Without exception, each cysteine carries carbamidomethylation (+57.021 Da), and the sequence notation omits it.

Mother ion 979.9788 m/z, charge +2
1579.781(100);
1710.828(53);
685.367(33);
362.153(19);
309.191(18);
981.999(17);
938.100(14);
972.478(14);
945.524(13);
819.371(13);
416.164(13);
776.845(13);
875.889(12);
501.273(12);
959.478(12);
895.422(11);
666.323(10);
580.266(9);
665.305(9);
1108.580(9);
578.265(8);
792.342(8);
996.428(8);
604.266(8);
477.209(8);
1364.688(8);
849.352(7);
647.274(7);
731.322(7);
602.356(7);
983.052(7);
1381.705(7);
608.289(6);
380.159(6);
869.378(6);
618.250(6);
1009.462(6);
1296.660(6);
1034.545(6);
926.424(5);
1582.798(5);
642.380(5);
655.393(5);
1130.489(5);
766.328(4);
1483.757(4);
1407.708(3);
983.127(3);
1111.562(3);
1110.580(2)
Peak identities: 685.367 is y6, 945.524 is y8 +FI, 1108.580 is y9 +Y, 1381.705 is y11 +SW, 1579.781 is y13 +PT, 1710.828 is y14 +M, 380.159 is b3 +FTM, 477.209 is b4 +P, 578.265 is b5 +T, 665.305 is b6 +S, 1364.688 is y11-NH3, 362.153 is b3-H2O, 647.274 is b6-H2O, 996.428 is b8-H2O
What it could be:
* FTMPTSWYFINNNPVK	almost certain, 99%
Molecular formula: C93H131N21O24S; Calculated monoisotopic mass: 1957.9397 Da; Matched intensity: 50%; Cleavages seen: 8 of 15; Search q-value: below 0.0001

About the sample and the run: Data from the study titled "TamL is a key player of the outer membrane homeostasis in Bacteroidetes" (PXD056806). organism=Flavobacterium johnsoniae. Sample details: medium: CYE medium. The digest was prepared with trypsin. The mass spectrometer was timsTOF Pro.